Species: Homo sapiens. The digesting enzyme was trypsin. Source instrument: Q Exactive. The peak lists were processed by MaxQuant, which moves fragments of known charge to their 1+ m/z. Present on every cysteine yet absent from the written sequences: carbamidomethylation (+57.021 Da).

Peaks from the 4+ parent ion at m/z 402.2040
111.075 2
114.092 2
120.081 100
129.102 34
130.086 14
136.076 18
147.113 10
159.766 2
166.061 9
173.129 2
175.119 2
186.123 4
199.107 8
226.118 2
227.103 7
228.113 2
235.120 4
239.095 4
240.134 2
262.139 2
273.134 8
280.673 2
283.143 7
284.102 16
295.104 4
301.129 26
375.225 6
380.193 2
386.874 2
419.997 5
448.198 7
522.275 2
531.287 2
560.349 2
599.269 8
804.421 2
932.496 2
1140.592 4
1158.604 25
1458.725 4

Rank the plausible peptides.
FYHPEKEDGKLN[Deamidated]K
Assignment confidence: 99%
Alternatives: none

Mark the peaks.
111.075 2 ?
114.092 2 ?
120.081 100 Imm-F
129.102 34 y1-H2O+
130.086 14 y1-NH3+
136.076 18 Imm-Y
147.113 10 y1+
159.766 2 ?
166.061 9 ?
173.129 2 ?
175.119 2 ?
186.123 4 int GK
199.107 8 int PE-CO
226.118 2 ?
227.103 7 int PE
228.113 2 ?
235.120 4 int HP
239.095 4 ?
240.134 2 ?
262.139 2 y2+
273.134 8 b4++
280.673 2 y5++
283.143 7 a2+
284.102 16 ?
295.104 4 ?
301.129 26 int YH
375.225 6 y3+
380.193 2 ?
386.874 2 y10+++
419.997 5 ?
448.198 7 b3+
522.275 2 y9-H2O++
531.287 2 y9++
560.349 2 y5+
599.269 8 int PEKED
804.421 2 y7+
932.496 2 y8+
1140.592 4 y10-H2O+
1158.604 25 y10+
1458.725 4 y12+

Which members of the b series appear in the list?
b3 and b4.

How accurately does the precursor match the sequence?
The error is +2.1 ppm, given a calculated m/z of 402.2031.